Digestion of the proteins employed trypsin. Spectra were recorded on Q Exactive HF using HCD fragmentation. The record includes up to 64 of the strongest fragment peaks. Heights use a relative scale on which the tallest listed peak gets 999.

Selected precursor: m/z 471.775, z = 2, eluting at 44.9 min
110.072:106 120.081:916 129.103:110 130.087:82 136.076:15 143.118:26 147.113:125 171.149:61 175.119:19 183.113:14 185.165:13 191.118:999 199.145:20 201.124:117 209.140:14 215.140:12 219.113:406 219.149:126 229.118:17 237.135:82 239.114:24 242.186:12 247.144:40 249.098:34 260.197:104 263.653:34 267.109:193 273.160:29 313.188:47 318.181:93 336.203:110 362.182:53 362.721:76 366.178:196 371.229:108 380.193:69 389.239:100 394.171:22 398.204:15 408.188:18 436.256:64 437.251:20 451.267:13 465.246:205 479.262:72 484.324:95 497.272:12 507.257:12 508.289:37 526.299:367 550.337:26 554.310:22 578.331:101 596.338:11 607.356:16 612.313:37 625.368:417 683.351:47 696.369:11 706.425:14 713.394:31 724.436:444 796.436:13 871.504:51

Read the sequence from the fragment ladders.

The precursor sits at m/z 471.775 with charge 2+, so the neutral mass is 941.535 Da.

y ladder as read from the C-terminus, with water plus a proton (19.018) as the base:
y1 147.113: +128.095 = K
y2 260.197: +113.084 = L/I
y3 389.239: +129.042 = E
y4 526.299: +137.060 = H
y5 625.368: +99.069 = V
y6 724.436: +99.068 = V
y7 871.504: +147.068 = F
How far from the last y ion to MH+? 71.04 = A

Stepping through the b ions from the N-terminus, beginning from a proton (1.007):
b2 219.113: +218.106 = perhaps A + F (order unknown)
b3 318.181: +99.068 = V
b5 554.310: +236.129 = perhaps H + V (order unknown)
b6 683.351: +129.041 = E
b7 796.436: +113.085 = L/I
(MH+ - H2O) less the final b ion: 128.10 = K

So the match is AFVVHELK, and its mass works out to 941.533 Da. Caveat: nothing in these steps tells L from I.

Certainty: 99%
Identified fragments: immonium H at 110.072, immonium F at 120.081, y1-H2O+ at 129.103, y1-NH3+ at 130.087, y1+ at 147.113, int(VV-CO) at 171.149, a2+ at 191.118, int(VV) at 199.145, int(VH-CO) at 209.140, b2+ at 219.113, int(FV-CO) at 219.149, int(VH) at 237.135, int(HE-CO) at 239.114, y2-H2O+ at 242.186, int(FV) at 247.144, int(HE-H2O) at 249.098, y2+ at 260.197, y4++ at 263.653, int(HE) at 267.109, y5++ at 313.188, b3+ at 318.181, int(VVH) at 336.203, int(HEL-H2O) at 362.182, y6++ at 362.721, int(VHE) at 366.178, y3-H2O+ at 371.229, int(HEL) at 380.193, y3+ at 389.239, y7++ at 436.256, int(VVHE) at 465.246, int(VHEL) at 479.262, y4-H2O+ at 508.289, y4+ at 526.299, b5+ at 554.310, y5-H2O+ at 607.356, y5+ at 625.368, b6+ at 683.351, y6-H2O+ at 706.425, y6+ at 724.436, b7+ at 796.436, y7+ at 871.504